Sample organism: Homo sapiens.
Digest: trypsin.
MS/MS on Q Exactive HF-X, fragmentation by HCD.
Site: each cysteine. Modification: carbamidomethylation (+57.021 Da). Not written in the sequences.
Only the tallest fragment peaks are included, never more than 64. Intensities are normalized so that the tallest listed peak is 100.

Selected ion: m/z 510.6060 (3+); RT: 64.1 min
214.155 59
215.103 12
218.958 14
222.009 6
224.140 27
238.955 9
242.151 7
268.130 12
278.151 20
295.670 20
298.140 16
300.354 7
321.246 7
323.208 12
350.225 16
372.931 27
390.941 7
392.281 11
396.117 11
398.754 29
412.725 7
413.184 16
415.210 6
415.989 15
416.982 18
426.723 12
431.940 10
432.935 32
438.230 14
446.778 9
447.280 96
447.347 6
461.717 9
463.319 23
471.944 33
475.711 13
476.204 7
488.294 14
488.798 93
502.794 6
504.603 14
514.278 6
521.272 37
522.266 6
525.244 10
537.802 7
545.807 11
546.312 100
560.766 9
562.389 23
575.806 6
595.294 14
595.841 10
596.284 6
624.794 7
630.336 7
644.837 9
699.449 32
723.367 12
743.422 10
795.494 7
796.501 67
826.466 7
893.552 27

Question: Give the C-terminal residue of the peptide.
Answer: K, lysine.

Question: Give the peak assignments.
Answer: 214.155 -> a2, 215.103 -> internal VD, 224.140 -> b2-H2O, 242.151 -> b2, 321.246 -> y3, 323.208 -> b3-H2O, 350.225 -> y7 2+, 392.281 -> y4, 396.117 -> internal VDT(ph), 398.754 -> y8 2+, 438.230 -> b4-H2O, 447.280 -> y9 2+, 463.319 -> y5, 475.711 -> b8-H2O 2+, 476.204 -> b8-NH3 2+, 488.798 -> y10-H3PO4 2+, 504.603 -> precursor-H2O 3+, 525.244 -> b9-H2O 2+, 546.312 -> y11-H3PO4 2+, 560.766 -> b10-H2O 2+, 562.389 -> y6, 595.294 -> y11 2+, 595.841 -> y12-H3PO4 2+, 596.284 -> b11-H2O 2+, 624.794 -> b12-H2O 2+, 644.837 -> y12 2+, 699.449 -> y7, 796.501 -> y8, 893.552 -> y9

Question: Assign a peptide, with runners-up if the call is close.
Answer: QIVDT(ph)PPHVAAGLK(+4)
Confidence: confident, 99%

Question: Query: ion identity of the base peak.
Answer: Peak at m/z 546.312, assigned y11-H3PO4 2+: the last 11 residues (DTPPHVAAGLK), charge 2+ after loss of phosphoric acid.

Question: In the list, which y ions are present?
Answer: y3, y4, y5, y6, y7, y8, y9, y11 and y12.

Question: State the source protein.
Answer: Splicing factor 45 (RBM17, Q96I25), residues 67 to 80.